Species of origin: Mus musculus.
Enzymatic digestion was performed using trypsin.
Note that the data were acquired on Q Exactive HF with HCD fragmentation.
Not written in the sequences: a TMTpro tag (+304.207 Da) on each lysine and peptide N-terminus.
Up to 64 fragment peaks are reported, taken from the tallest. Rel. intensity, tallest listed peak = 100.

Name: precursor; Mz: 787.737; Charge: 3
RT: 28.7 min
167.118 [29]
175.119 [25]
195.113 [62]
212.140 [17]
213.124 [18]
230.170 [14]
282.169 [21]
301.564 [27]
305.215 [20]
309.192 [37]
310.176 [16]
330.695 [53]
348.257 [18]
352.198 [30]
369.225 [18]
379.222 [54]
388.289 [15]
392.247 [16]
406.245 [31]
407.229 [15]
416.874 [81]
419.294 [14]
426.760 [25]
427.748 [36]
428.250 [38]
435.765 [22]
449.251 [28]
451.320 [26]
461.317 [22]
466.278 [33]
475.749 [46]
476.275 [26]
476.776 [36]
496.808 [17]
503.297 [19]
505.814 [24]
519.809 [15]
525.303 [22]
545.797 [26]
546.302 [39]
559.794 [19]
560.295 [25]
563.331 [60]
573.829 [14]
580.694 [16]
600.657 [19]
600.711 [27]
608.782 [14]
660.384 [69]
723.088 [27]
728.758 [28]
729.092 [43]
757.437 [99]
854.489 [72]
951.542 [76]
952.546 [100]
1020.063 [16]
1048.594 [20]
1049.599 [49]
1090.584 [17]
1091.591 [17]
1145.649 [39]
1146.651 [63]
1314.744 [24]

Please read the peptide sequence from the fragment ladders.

With m/z 787.737 and charge 3+, the precursor has a neutral mass of 2360.189 Da.

y series, read from the C-terminus, beginning at water plus a proton (19.018):
y1 175.119: +156.101 = R
y3 369.225: +194.106 = perhaps P + P
y4 466.278: +97.053 = P
y5 563.331: +97.053 = P
y6 660.384: +97.053 = P
y7 757.437: +97.053 = P
y8 854.489: +97.052 = P
y9 951.542: +97.053 = P
y10 1048.594: +97.052 = P
y11 1145.649: +97.055 = P
The gap from the last y ion to the whole peptide (MH+) is 1215.55, which corresponds to unidentified residues

Together the steps give [1215.55 Da]PPPPPPPP[194.106 Da]R, with each open stretch written as its mass.

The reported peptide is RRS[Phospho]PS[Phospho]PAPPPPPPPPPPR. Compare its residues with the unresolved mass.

Gap 1215.55 -> [TMTpro]-RRS[Phospho]PS[Phospho]PA (1215.549)
Gap 194.106 -> PP (194.106)
Its calculated mass is 2360.188 Da, and the precursor gives 2360.189.

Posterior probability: 0.99
Interpreted peaks: int(PP-28) 167.118; y1 175.119; int(PP) 195.113; y5^2+ 282.169; cleaved tag 305.215; y6^2+ 330.695; y3-17 352.198; y3 369.225; y7^2+ 379.222; b4-98^2+ 392.247; y8^2+ 427.748; y8^2+ iso1 428.250; y4-17 449.251; b1 461.317; y4 466.278; b5-98^2+ 475.749; y9^2+ 476.275; y5-17 546.302; b7-98^2+ 559.794; b7-98^2+ iso1 560.295; y5 563.331; b7^2+ 608.782; y6 660.384; y7 757.437; y8 854.489; y9 951.542; y10 1048.594; y11 1145.649